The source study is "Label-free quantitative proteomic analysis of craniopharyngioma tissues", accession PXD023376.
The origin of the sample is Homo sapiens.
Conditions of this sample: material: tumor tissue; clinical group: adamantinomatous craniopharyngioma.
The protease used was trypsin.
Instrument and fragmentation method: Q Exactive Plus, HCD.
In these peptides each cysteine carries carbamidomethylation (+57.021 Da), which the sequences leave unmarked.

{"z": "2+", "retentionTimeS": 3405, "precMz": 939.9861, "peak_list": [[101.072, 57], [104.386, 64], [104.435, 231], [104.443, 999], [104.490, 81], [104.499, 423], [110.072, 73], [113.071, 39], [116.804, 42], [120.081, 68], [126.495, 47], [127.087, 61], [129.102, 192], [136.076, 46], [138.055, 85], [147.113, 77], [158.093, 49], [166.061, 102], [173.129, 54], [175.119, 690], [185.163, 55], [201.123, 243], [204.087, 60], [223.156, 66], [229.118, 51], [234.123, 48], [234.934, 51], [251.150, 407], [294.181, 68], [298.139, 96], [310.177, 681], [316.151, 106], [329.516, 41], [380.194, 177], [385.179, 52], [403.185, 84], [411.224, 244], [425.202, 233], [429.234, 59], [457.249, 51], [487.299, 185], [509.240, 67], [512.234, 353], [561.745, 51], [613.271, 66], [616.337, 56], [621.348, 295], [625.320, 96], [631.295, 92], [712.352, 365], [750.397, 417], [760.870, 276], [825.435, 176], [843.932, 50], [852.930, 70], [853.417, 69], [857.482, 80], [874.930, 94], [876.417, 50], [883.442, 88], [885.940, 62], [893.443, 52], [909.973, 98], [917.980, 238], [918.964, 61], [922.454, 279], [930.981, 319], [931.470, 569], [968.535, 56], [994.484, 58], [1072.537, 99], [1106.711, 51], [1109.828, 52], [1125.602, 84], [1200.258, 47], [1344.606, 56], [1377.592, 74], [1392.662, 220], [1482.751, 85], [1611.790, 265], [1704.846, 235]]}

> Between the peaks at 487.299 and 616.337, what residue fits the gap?
The peaks are 129.038 apart, matching glutamate (E) with residue mass 129.043.

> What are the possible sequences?
IHEEEVRELQEQLAR
Probability correct: 99%

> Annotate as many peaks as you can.
101.072 [imm. Q]; 110.072 [imm. H]; 158.093 [y1-NH3]; 175.119 [y1]; 201.123 [internal EV-CO]; 223.156 [a2]; 229.118 [internal EV]; 251.150 [b2]; 380.194 [b3]; 487.299 [y4]; 509.240 [b4]; 616.337 [y5]; 621.348 [y10^2+]; 750.397 [y12^2+]; 760.870 [b12^2+]; 843.932 [b14-H2O^2+]; 852.930 [b14^2+]; 857.482 [y7]; 874.930 [y14-NH3^2+]; 876.417 [b7-NH3]; 883.442 [y14^2+]; 893.443 [b7]; 930.981 [prec-H2O^2+]; 931.470 [prec-NH3^2+]; 1125.602 [y9-NH3]; 1392.662 [b11]; 1482.751 [y12-NH3]; 1611.790 [y13-NH3]; 1704.846 [b14]

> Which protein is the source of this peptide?
Glial fibrillary acidic protein (GFAP, P14136), residues 203 to 217.

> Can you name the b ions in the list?
b2, b3, b4, b7, b11, b12 and b14.